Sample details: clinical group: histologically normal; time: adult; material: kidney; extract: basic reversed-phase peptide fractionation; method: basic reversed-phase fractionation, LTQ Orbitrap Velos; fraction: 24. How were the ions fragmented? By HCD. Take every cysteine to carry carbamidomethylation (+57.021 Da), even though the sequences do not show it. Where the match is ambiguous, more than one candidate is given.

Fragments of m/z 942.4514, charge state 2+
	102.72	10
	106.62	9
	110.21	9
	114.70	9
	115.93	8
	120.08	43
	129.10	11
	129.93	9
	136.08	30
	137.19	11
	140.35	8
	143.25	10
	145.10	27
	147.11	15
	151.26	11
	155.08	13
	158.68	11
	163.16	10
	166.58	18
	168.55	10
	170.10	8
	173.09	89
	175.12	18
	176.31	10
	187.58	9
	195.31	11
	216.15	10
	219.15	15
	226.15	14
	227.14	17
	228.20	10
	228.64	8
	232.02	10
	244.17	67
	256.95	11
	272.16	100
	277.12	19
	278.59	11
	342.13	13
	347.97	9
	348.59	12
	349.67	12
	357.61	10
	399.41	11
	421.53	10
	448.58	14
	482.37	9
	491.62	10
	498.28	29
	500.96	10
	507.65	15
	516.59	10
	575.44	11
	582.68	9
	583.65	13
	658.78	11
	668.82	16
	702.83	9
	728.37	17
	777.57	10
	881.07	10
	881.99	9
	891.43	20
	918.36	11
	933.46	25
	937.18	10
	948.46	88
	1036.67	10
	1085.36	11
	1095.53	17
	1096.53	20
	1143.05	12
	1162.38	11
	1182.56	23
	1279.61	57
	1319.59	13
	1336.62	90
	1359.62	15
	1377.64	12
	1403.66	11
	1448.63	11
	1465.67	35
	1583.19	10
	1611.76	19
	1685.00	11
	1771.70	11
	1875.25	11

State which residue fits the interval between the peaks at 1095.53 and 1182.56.
Spacing 87.03 -> serine (S), residue mass 87.03.

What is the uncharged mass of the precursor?
1882.888 Da, obtained as 2 × (m/z − 1.00728).

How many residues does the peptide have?
Peptide length = 17 residues.

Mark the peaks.
175.12,y1
498.28,y4
728.37,y6
891.43,y7
948.46,y8
1095.53,y9
1182.56,y10
1279.61,y11
1336.62,y12
668.82,y12++
1465.67,y13
173.09,b2
272.16,b3
1319.59,y12-NH3
155.08,b2-H2O
145.10,a2
244.17,a3
277.12,int. FE
120.08,Imm-F
136.08,Imm-Y
1096.53,y9 M+1

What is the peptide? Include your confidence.
TAVFEGPSFGYTEHSVR
Posterior probability: 99%
Close rivals: none